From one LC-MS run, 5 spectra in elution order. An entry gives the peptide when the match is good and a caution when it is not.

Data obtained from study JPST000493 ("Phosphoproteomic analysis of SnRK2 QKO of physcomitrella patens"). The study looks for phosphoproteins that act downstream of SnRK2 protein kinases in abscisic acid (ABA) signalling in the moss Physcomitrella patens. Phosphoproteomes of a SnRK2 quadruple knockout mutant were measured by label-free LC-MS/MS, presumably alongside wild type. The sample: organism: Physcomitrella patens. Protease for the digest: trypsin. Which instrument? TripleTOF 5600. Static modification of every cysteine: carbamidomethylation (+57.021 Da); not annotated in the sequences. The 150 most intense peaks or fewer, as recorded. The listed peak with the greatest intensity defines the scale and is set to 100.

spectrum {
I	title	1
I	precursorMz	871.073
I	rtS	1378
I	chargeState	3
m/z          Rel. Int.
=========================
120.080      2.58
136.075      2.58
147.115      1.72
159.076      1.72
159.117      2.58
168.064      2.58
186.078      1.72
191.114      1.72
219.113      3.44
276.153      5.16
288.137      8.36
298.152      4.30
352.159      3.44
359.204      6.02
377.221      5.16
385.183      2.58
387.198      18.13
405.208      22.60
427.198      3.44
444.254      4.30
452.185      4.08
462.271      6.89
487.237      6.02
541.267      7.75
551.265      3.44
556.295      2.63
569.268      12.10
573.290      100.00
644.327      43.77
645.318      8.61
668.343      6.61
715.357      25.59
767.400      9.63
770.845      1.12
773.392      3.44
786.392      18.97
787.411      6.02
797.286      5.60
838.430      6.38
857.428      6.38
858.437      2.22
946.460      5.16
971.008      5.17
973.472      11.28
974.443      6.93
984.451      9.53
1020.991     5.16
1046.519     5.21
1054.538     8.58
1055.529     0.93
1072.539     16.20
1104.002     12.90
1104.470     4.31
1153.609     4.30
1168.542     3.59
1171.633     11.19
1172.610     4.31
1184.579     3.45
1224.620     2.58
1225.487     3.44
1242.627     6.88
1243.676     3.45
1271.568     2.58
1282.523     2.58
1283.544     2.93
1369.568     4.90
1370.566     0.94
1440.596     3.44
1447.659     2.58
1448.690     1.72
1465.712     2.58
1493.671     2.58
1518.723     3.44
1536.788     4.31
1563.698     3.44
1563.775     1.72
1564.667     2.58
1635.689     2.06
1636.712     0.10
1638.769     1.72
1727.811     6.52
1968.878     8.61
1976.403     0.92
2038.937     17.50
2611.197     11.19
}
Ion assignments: imm F = 120.08; y1 = 147.12; int(AS) = 159.08; a2 = 191.11; b2 = 219.11; y2 = 276.15; b3-H2O = 288.14; y8-NH3^2+ = 385.18; b4-H2O = 387.20; b4 = 405.21; y5 = 573.29; y6 = 644.33; y7 = 715.36; y8 = 786.39; precursor-H3PO4^3+ = 838.43; y9 = 857.43; y9 M+1 = 858.44; b12 = 973.47; y23-H2O^2+ = 974.44; b13-H2O = 1054.54; b13 = 1072.54; y26^2+ = 1104.00; b14-H2O = 1153.61; b14 = 1171.63; b15-H2O = 1224.62; y13 = 1225.49; b15 = 1242.63; y15-H3PO4 = 1271.57; y14 = 1282.52; y15 = 1369.57; y15 M+1 = 1370.57; y16 = 1440.60; y18 = 1638.77; b22-H3PO4 = 1727.81; b25 = 2038.94; precursor = 2611.20
Peptide call: FASVPSGGGGGVVVASGGGS[Phospho]SAAAAPAEEK [65%]; alternatively FASVPSGGGGGVVVASGGGSS[Phospho]AAAAPAEEK [35%]
These differ only in where the modification sits.

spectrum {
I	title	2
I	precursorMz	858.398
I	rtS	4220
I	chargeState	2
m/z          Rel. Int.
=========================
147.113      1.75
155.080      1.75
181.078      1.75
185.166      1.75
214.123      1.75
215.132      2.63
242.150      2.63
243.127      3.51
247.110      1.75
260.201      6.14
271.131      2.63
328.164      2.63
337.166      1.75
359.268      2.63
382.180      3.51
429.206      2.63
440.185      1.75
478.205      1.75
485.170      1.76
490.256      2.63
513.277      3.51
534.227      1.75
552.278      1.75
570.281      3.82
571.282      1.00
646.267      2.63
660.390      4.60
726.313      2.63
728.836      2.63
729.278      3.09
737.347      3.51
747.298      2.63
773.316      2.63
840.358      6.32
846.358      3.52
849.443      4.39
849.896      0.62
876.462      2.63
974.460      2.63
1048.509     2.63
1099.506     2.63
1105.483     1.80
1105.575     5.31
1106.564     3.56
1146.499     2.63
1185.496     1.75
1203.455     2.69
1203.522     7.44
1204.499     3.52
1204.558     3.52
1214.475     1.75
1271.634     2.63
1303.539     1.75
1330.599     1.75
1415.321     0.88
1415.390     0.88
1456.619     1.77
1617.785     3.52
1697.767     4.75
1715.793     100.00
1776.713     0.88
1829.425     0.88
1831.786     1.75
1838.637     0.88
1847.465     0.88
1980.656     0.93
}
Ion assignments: y1 = 147.11; y2 = 260.20; y3 = 359.27; b5 = 513.28; b6-H2O = 552.28; b6 = 570.28; b6 M+1 = 571.28; y6 = 660.39; y14-NH3^2+ = 728.84; y14^2+ = 737.35; precursor-NH3^2+ = 849.90; y8 = 974.46; y11-H3PO4 = 1105.58; y10 = 1146.50; y11-H2O = 1185.50; y11 = 1203.52; b14 = 1456.62; precursor = 1715.79
Peptide call: LENGVGGDS[Phospho]FTEAVLK [95%]
Modifications: phosphorylation on S9
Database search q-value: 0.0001

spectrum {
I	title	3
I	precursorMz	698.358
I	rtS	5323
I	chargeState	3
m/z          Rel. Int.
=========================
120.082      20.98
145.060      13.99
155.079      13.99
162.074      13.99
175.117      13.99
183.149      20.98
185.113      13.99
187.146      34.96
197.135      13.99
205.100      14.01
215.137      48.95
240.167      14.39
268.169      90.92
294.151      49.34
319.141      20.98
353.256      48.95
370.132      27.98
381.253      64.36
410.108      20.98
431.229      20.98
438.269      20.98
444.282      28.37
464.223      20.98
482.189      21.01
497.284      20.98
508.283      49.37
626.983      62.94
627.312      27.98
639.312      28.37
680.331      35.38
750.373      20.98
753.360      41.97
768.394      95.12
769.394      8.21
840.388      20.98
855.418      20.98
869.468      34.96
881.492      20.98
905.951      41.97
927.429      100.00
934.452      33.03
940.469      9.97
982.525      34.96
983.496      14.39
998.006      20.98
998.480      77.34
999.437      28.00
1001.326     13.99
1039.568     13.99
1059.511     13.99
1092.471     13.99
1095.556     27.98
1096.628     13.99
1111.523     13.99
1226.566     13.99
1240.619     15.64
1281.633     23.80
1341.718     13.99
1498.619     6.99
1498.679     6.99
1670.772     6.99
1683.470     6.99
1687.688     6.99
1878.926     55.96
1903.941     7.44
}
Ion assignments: a2 = 187.15; b2 = 215.14; y2 = 294.15; int(PGLIG) = 438.27; y4-CH4SO = 444.28; y8^2+ = 464.22; y4 = 508.28; y19^3+ = 626.98; y19^3+ M+1 = 627.31; y5 = 639.31; y6 = 753.36; y7 = 840.39; y8 = 927.43; b11 = 982.53; y9 = 998.48; y11 = 1226.57; y15 = 1498.68; y19 = 1878.93
Peptide call: TLPGLIGGSADLASSNMTLM[Oxidation]K [99%]
Modifications: oxidation on M20
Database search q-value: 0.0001

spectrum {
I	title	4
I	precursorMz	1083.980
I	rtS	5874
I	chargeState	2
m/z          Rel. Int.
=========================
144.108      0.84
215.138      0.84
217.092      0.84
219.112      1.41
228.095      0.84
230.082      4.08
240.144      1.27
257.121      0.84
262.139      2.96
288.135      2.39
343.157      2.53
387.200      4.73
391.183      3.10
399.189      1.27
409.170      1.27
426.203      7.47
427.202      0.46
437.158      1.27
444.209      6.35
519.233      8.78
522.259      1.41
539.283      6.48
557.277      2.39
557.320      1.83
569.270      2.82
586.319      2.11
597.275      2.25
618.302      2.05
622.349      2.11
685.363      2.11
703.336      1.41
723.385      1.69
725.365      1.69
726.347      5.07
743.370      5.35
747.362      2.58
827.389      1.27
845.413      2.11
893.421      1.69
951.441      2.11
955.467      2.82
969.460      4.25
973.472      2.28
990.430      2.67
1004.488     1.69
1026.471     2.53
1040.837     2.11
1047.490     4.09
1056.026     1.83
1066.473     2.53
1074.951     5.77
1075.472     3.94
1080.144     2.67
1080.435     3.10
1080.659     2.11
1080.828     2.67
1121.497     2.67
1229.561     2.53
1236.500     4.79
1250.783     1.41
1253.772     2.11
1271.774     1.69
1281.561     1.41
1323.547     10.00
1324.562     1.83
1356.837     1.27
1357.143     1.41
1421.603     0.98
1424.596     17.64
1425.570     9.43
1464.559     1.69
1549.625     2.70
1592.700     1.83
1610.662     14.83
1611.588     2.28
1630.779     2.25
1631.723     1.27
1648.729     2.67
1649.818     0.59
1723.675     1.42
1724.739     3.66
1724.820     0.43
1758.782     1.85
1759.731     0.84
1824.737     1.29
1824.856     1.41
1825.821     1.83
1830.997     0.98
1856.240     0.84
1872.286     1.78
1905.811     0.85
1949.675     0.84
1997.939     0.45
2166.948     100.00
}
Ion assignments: y2 = 262.14; b3 = 343.16; y3 = 391.18; b4-H2O = 426.20; b4-H2O M+1 = 427.20; b4 = 444.21; y5 = 519.23; b5-H2O = 539.28; y6 = 618.30; b6-H2O = 725.37; b6-NH3 = 726.35; b6 = 743.37; y7 = 747.36; b7-NH3 = 827.39; y17^2+ = 969.46; y9 = 990.43; y18^2+ = 1026.47; precursor-NH3^2+ = 1075.47; y10 = 1121.50; y11 = 1236.50; y12 = 1323.55; y13 = 1424.60; b13 = 1549.63; y14 = 1610.66; b14 = 1648.73; b16-H2O = 1758.78; b16-NH3 = 1759.73; b17 = 1905.81; precursor = 2166.95
Peptide call: DNLTLWTSDMQDEVGAEDK [99%]
Modifications: none
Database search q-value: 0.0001

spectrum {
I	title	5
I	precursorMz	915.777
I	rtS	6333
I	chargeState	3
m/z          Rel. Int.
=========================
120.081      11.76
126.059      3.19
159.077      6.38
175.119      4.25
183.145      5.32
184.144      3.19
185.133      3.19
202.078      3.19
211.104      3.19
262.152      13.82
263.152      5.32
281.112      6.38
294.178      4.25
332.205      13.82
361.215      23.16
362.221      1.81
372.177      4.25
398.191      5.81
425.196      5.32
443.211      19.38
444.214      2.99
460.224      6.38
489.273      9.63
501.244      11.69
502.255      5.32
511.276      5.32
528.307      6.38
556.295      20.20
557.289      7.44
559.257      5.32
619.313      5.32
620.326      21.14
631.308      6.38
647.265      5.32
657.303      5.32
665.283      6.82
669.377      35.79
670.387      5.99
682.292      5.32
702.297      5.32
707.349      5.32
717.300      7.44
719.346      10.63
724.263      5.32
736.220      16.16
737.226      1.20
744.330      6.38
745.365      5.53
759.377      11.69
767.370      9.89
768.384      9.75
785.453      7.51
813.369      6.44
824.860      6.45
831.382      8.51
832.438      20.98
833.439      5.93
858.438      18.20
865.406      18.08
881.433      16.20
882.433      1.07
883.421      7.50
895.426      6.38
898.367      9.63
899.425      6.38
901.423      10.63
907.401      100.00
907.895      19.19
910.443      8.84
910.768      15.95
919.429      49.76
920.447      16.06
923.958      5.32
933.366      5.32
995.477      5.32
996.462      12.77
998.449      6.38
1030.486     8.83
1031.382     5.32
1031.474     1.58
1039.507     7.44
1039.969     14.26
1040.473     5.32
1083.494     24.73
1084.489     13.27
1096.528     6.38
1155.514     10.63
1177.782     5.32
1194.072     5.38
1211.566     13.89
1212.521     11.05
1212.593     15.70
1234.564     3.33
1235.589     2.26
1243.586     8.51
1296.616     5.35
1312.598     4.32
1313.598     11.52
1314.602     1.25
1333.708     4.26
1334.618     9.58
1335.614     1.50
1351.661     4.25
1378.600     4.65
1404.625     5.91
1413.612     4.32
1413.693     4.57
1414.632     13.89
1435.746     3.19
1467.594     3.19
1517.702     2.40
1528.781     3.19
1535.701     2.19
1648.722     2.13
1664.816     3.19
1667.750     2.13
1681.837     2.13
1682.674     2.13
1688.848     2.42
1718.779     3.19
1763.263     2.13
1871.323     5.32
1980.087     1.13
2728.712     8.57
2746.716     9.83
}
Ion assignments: imm F = 120.08; y1 = 175.12; y2 = 262.15; y3 = 361.22; y3 M+1 = 362.22; int(EEL) = 372.18; b4-H2O = 425.20; b4 = 443.21; b4 M+1 = 444.21; y4 = 489.27; b5 = 556.30; y5 = 620.33; b6 = 669.38; b7 = 832.44; b7 M+1 = 833.44; y8 = 996.46; y9 = 1083.49; y9 M+1 = 1084.49; y11 = 1211.57; y12 = 1312.60
Peptide call: IAEELIYGTENVTTGASNDFMQVSR [95%]
Modifications: none
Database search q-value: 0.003